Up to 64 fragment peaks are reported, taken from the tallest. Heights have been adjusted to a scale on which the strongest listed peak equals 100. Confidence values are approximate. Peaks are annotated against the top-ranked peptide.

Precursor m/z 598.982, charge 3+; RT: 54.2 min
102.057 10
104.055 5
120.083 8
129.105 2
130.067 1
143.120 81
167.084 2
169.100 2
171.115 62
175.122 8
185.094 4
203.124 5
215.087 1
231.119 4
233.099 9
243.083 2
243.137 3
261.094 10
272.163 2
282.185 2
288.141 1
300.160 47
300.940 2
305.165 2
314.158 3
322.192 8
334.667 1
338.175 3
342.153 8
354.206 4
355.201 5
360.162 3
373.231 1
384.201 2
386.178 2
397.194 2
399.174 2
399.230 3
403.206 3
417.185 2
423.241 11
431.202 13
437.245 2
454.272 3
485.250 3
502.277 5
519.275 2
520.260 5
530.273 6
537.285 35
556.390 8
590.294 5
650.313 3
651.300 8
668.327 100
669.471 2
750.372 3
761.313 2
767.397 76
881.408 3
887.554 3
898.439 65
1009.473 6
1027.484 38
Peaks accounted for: 556.39 -> y5 | 669.47 -> y6 +I | 243.08 -> b2-NH3 | 104.06 -> imm(M) | 120.08 -> imm(F)
Best match: MQNGGWAFSM[+15.9949]IPAIKK
Probability: 30%
Not ruled out: M[+15.9949]QNGGWAFSMIPAIKK, probability 30%
Observed mass: 1793.924 Da

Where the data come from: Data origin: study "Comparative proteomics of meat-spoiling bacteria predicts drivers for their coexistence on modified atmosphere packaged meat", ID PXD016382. The sample: material: bacterial cells; medium: meat simulation medium; time: exponential growth phase. The protease used was trypsin. Mass spectrometer Q Exactive HF-X, fragmentation HCD.